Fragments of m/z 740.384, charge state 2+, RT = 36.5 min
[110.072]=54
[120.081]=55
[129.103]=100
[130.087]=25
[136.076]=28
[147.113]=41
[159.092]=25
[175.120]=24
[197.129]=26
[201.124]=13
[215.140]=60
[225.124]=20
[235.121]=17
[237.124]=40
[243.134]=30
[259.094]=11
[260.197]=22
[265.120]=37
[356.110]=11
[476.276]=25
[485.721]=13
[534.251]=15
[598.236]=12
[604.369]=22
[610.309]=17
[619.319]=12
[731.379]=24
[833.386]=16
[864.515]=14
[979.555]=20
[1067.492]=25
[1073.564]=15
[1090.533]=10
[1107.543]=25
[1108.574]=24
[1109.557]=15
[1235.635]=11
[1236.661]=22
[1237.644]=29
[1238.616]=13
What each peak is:
- 147.113: y1
- 260.197: y2
- 476.276: y4
- 604.369: y5
- 864.515: y7
- 979.555: y8
- 1108.574: y9
- 1237.644: y10
- 619.319: y10²⁺
- 243.134: b2
- 129.103: y1-H2O
- 130.087: y1-NH3
- 610.309: y10-H2O²⁺
- 225.124: b2-H2O
- 598.236: b5-H2O
- 215.140: a2
- 731.379: precursor-H2O²⁺
- 259.094: EE internal
- 120.081: F immonium
Plausible peptides:
1) ELEEDFIKSELK [very strong]
Modified residues: none; Theoretical neutral mass: 1478.7504 Da; Order not shown by the fragments: E1-L2, F6-I7, S9-E10

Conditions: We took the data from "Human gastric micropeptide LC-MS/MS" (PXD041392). The sample under study is from Homo sapiens. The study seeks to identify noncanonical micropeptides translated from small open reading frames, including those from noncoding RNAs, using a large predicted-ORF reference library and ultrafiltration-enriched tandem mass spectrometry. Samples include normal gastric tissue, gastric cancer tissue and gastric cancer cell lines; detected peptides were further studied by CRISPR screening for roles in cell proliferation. The protease here was trypsin. Recorded on Orbitrap Fusion Lumos.